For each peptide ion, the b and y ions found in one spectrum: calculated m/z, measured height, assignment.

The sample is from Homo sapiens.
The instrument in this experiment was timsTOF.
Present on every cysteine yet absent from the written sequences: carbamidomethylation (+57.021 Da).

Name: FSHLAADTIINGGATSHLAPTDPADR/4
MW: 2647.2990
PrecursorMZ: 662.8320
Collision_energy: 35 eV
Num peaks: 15
372.167 34 b3+
458.236 57 y4+
556.288 53 b5+
627.325 41 b6+
704.844 75 y14++
733.355 56 y15++
742.352 21 b7+
771.363 100 y7+
843.400 21 b8+
847.418 38 b17++
955.484 44 y9+
956.484 57 b9+
1011.498 63 y20++
1092.543 44 y10+
1179.575 52 y11+

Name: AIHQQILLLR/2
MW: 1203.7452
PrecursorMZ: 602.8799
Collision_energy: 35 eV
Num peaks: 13
322.187 4 b3+
401.287 38 y3+
514.371 20 y4+
578.305 33 b5+
627.455 56 y5+
691.389 33 b6+
755.514 56 y6+
804.473 28 b7+
883.572 100 y7+
917.557 32 b8+
1020.631 30 y8+
1030.641 15 b9+
1133.715 11 y9+

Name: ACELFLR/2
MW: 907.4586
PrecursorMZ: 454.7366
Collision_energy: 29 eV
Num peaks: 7
288.203 18 y2+
361.118 4 b3+
435.271 39 y3+
548.355 35 y4+
621.270 36 b5+
677.398 100 y5+
837.429 31 y6+

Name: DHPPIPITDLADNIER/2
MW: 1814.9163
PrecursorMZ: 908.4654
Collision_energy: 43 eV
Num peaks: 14
253.093 100 b2+
350.146 38 b3+
417.246 19 y3+
531.289 42 y4+
560.283 5 b5+
646.315 48 y5+
717.353 44 y6+
830.437 46 y7+
986.494 20 b9+
1256.648 11 y11+
1285.642 17 b12+
1399.685 20 b13+
1466.785 19 y13+
1563.838 13 y14+

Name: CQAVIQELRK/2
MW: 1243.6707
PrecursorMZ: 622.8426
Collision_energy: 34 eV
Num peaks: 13
289.096 47 b2+
303.214 100 y2+
360.134 33 b3+
416.298 43 y3+
459.202 50 b4+
545.341 64 y4+
572.286 60 b5+
673.399 90 y5+
786.483 92 y6+
885.552 62 y7+
956.589 62 y8+
1084.647 44 y9+
1098.572 66 b9+

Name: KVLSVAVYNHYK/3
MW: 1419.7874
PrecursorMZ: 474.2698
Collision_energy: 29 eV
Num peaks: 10
310.176 82 y2+
447.235 75 y3+
527.355 8 b5+
556.317 29 b10++
561.278 50 y4+
598.392 100 b6+
697.461 97 b7+
724.341 50 y5+
823.410 84 y6+
894.447 37 y7+

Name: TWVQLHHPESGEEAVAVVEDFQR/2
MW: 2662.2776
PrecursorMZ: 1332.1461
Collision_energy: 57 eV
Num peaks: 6
288.134 89 b2+
565.273 70 y4+
793.384 70 y6+
902.463 91 b7+
963.489 66 y8+
1062.558 100 y9+

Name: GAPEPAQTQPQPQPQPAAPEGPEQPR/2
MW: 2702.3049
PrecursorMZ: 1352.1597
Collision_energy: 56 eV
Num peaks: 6
880.416 76 b9+
909.442 76 y8+
977.469 61 b10+
980.480 100 y9+
1105.527 22 b11+
1148.569 59 y11+

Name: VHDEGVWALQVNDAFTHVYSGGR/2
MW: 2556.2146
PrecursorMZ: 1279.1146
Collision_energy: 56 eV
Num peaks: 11
352.162 66 b3+
539.257 11 y5+
637.294 79 b6+
775.385 57 y7+
823.373 100 b7+
894.410 62 b8+
1007.495 23 b9+
1094.538 87 y10+
1135.553 30 b10+
1234.621 26 b11+
1323.608 24 y12+

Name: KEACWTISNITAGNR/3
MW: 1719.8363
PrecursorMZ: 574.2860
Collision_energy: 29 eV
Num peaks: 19
329.182 32 b3+
346.183 42 y3+
373.201 58 y7++
388.673 30 b6++
416.717 48 y8++
417.220 36 y4+
518.268 100 y5+
545.753 55 b9++
602.295 42 b10++
631.352 29 y6+
652.819 35 b11++
675.292 23 b5+
745.395 39 y7+
776.340 49 b6+
832.427 6 y8+
889.424 23 b7+
945.511 25 y9+
976.456 29 b8+
1090.499 38 b9+

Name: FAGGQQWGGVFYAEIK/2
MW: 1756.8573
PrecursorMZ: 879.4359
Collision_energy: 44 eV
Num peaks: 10
460.277 49 y4+
461.214 56 b5+
589.273 52 b6+
623.340 100 y5+
775.352 58 b7+
869.477 87 y7+
983.520 14 y9+
988.464 37 b10+
1169.599 51 y10+
1297.658 15 y11+

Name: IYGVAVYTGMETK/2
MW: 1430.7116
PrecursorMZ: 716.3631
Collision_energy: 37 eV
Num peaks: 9
248.160 76 y2+
277.155 54 b2+
334.176 57 b3+
565.265 100 y5+
666.313 40 y6+
829.376 29 y7+
928.444 24 y8+
999.482 38 y9+
1155.571 42 y11+

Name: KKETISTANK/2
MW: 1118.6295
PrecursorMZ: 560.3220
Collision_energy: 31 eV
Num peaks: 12
257.197 88 b2+
261.156 75 y2+
386.240 60 b3+
433.241 100 y4+
520.273 35 y5+
600.372 53 b5+
734.404 75 y7+
788.451 9 b7+
859.488 36 b8+
863.447 54 y8+
973.531 43 b9+
991.542 99 y9+

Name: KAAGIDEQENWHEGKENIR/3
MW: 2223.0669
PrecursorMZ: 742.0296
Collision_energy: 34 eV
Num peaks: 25
402.246 60 y3+
441.282 42 b5+
491.757 100 y8++
531.289 85 y4+
556.309 89 b6+
584.797 42 y9++
659.383 36 y5+
685.352 18 b7+
690.321 37 b12++
706.339 42 y11++
716.405 58 y6+
754.842 76 b13++
770.369 83 y12++
783.353 42 b14++
834.890 97 y13++
845.448 20 y7+
892.403 19 y14++
948.945 62 y15++
968.943 15 b17++
977.456 37 y16++
982.506 39 y8+
1012.975 83 y17++
1048.493 33 y18++
1056.496 37 b10+
1242.575 29 b11+